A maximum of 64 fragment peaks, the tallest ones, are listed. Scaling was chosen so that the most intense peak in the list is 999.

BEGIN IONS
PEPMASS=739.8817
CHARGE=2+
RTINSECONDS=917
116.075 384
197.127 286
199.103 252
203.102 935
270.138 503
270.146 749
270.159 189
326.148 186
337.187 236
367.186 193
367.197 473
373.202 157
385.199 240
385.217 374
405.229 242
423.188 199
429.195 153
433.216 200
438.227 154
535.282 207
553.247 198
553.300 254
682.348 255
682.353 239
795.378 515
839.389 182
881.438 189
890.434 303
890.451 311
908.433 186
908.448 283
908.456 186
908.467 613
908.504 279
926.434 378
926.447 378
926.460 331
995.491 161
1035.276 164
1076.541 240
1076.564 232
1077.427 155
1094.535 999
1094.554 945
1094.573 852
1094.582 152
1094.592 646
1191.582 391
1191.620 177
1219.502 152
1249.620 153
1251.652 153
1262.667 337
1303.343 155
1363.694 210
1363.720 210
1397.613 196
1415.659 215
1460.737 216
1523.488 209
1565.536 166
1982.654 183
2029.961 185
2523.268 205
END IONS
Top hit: TPNPNTTSLPAPATP
Estimated confidence: 0.90
Close rivals: nothing close
Chemical formula: C64H103N17O23 | Matched intensity: 34% | Protein: NEDD4-like E3 ubiquitin-protein ligase WWP2 (WWP2, O00308) | Organism: Homo sapiens | Precursor neutral mass: 1477.749 Da | Order taken from the database: T1-P2, N3-L9, P10-A11
Peak labels: 116.075 (y1), 385.217 (y4), 553.300 (y6), 199.103 (b2), 926.460 (b9), 1094.554 (b11), 1191.582 (b12), 1262.667 (b13), 1363.694 (b14), 270.146 (y3-H2O), 367.197 (y4-H2O), 438.227 (y5-H2O), 535.282 (y6-H2O), 795.378 (b8-H2O), 908.448 (b9-H2O), 1076.541 (b11-H2O), 326.148 (int(NPN)), 337.187 (int(PAPA))

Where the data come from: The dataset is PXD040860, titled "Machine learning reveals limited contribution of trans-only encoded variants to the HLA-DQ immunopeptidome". Sample species: Homo sapiens. Conditions of this sample: run type: fraction series; strain: IHW09060; material: HLA-homozygous B lymphoblastoid cells; medium: RPMI with 15% fetal bovine serum and sodium pyruvate; extract: HLA-DQ-bound peptides (SPVL3 antibody affinity eluate); fraction: RP-HPLC fraction 18. The samples were not digested with a protease. The data come from TripleTOF 5600.